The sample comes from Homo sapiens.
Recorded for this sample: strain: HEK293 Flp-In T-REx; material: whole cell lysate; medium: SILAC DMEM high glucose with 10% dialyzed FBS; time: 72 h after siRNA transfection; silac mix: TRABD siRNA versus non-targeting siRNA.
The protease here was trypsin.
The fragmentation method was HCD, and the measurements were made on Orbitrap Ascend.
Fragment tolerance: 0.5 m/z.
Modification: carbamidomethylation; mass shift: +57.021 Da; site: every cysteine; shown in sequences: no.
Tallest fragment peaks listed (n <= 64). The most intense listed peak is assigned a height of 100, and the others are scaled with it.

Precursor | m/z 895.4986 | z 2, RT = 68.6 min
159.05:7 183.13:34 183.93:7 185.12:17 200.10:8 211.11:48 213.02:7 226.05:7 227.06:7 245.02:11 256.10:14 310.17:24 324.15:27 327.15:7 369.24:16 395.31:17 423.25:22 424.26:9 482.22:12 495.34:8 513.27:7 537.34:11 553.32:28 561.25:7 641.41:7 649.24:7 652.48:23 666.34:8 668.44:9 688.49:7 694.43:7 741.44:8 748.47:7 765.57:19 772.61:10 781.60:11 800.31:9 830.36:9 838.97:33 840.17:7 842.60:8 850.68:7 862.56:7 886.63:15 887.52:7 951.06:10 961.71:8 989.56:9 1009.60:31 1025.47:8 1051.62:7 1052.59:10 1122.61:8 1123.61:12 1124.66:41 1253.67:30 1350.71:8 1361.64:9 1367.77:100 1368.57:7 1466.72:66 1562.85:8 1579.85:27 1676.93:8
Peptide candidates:
1. LPIVNEDDELVAIIAR[Label:13C(6)15N(4)] - firm
Modifications: a heavy SILAC label on R16 | Formula: C73[13C]6H134N16[15N]4O26 | Calculated monoisotopic mass: 1788.9861 Da | Error: -1.9 ppm | Bond coverage: 14 of 15 | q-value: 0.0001 | Protein's organism: Homo sapiens | Order not fixed by the main ion series: D8-E9
Interpreted peaks: 185.12 is y1, 256.10 is y2, 369.24 is y3, 482.22 is y4, 553.32 is y5, 652.48 is y6, 765.57 is y7, 1009.60 is y9, 1124.66 is y10, 1253.67 is y11, 1367.77 is y12, 1466.72 is y13, 1579.85 is y14, 1676.93 is y15, 838.97 is y15++, 211.11 is b2, 324.15 is b3, 423.25 is b4, 537.34 is b5, 666.34 is b6, 1025.47 is b9, 748.47 is y7-NH3, 1350.71 is y12-NH3, 1562.85 is y14-NH3, 649.24 is b6-NH3, 183.13 is a2, 395.31 is a4, 781.60 is y14-H2O++ or b7, 886.63 is precursor-H2O++, 424.26 is b4 iso1